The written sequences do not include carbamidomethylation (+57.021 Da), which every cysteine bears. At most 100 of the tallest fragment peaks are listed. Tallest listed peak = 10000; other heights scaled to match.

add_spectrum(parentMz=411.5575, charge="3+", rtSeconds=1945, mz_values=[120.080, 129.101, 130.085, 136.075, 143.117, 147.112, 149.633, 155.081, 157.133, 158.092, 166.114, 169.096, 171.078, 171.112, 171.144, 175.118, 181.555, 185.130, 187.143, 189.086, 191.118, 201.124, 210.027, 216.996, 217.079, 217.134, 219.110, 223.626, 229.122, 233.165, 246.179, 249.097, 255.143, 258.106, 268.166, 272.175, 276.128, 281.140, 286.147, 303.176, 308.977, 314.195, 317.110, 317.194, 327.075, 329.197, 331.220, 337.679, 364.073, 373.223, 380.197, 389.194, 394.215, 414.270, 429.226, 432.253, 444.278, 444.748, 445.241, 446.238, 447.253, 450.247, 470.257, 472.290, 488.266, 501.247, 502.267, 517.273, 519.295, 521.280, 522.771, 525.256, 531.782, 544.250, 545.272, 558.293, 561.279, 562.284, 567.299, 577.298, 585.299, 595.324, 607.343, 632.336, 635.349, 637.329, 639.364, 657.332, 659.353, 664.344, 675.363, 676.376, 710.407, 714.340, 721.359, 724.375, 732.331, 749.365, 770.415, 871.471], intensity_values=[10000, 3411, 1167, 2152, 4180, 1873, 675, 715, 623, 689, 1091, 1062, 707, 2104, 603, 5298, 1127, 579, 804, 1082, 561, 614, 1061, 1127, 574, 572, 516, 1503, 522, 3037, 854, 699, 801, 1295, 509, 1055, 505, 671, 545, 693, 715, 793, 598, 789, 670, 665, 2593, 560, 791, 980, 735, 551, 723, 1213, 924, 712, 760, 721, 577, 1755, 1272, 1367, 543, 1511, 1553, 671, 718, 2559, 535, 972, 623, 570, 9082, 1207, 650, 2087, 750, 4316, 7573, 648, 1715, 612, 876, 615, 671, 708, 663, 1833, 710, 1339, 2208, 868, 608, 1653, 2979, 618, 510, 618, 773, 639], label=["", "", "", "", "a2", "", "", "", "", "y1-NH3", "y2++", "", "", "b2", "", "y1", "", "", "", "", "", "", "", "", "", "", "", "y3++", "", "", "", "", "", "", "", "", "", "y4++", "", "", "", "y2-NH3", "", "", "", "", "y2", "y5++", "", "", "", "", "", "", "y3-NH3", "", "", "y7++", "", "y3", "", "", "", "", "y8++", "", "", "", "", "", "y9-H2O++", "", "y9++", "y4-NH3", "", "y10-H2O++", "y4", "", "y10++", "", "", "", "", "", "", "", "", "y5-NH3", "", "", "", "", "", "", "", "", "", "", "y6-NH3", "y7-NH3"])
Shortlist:
#1 VASSTLLDDRR, 0.99
Mods: none | Molecular formula: C50H89N17O19 | Calculated monoisotopic mass: 1231.6521 Da | Matched intensity: 36% | Bonds covered: 9 of 10 | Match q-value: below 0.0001 | Protein match: General vesicular transport factor p115 (USO1, O60763) | Protein's organism: Homo sapiens | Observed mass: 1231.651 Da | Order taken from the database: T5-L6
Another precursor seems to contribute: VGFAEAAR/2 at m/z 410.72, with y3 317.194, y5 517.273, y6 664.344, y7 721.359

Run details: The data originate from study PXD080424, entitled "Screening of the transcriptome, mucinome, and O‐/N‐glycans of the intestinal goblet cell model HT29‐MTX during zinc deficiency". The sample under study is from Homo sapiens. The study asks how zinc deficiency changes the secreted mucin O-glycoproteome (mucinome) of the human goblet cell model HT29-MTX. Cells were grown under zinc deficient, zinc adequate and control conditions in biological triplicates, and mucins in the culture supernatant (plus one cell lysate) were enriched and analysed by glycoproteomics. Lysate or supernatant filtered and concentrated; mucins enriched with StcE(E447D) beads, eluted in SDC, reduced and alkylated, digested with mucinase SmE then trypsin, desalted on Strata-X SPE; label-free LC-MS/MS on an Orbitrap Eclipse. Protease: trypsin. Instrument = Orbitrap Eclipse; fragmentation = HCD.